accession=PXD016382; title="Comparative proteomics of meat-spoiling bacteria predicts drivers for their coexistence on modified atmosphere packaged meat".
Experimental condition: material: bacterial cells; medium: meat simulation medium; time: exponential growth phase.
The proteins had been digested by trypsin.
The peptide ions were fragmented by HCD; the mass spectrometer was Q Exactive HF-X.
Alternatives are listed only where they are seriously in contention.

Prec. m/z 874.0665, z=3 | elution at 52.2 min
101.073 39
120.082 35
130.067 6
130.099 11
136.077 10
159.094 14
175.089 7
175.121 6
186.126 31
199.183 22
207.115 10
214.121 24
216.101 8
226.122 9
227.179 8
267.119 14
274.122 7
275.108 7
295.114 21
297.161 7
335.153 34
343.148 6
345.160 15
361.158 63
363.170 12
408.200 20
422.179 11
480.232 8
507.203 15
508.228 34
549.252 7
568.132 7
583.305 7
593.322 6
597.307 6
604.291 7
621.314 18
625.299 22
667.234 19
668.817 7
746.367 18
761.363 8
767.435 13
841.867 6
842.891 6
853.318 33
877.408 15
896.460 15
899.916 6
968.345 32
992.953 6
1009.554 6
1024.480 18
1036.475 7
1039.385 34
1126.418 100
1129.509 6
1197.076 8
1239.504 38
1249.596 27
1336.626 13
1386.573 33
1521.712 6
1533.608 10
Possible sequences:
  FSQWSWNYGQSPQFMYNNHAK - 99%
PTMs: none
Molecular formula: C121H158N32O33S
Theoretical neutral mass: 2619.1390 Da
Precursor mass error: +14.8 ppm
Explained intensity: 29%
Bonds covered: 12 of 20
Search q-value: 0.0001
Source protein: lipoate--protein ligase (C122C_2003, A0A9Q3SV04)
Residues: 232-252
Stretches of unproven order: F1-Q3, G9-Q10, P12-Q13, N17-K21
Fragment assignments:
imm(Q): 101.073
imm(F): 120.082
imm(Y): 136.077
imm(W): 159.094
a2: 207.115
b3-18: 345.160
b3: 363.170
b4: 549.252
y5: 583.305
y10^2: 625.299
y11^2: 668.817
y6: 746.367
y13^2: 761.363
y14^2: 842.891
y7: 877.408
y15^2: 899.916
y16^2: 992.953
y8: 1024.480
y17^2: 1036.475
y18^2: 1129.509
y10: 1249.596
y11: 1336.626
y13: 1521.712